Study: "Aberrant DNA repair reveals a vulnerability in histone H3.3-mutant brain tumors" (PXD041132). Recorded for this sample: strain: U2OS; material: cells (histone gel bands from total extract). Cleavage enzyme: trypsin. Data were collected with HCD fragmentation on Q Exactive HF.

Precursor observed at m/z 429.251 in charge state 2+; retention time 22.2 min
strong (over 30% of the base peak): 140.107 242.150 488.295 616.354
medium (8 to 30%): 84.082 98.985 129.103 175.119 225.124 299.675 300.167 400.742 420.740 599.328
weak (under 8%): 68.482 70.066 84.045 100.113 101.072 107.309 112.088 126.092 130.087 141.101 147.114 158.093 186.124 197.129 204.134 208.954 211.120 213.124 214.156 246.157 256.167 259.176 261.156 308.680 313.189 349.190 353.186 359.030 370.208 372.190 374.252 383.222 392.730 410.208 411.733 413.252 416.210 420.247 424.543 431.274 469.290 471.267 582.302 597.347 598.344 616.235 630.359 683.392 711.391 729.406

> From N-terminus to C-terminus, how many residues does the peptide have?
It contains 8 residues.

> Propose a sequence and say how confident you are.
GK(+56.03)QGGKAR (highly likely, 90%)

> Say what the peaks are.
[(84.05, "imm. Q-NH3"), (84.08, "imm. K-NH3"), (101.07, "imm. Q"), (112.09, "imm. R-NH3"), (158.09, "y1-NH3"), (175.12, "y1"), (186.12, "internal GK"), (214.16, "a2"), (225.12, "b2-NH3"), (242.15, "b2"), (246.16, "y2"), (300.17, "y6-NH3^2"), (308.68, "y6^2"), (313.19, "internal K(+56.03)Q"), (353.19, "b3-NH3"), (370.21, "b3"), (374.25, "y3"), (400.74, "y7^2"), (410.21, "b4-NH3"), (420.25, "prec-H2O^2"), (420.74, "prec-NH3^2"), (431.27, "y4"), (471.27, "y5-NH3"), (488.30, "y5"), (599.33, "y6-NH3"), (616.35, "y6")]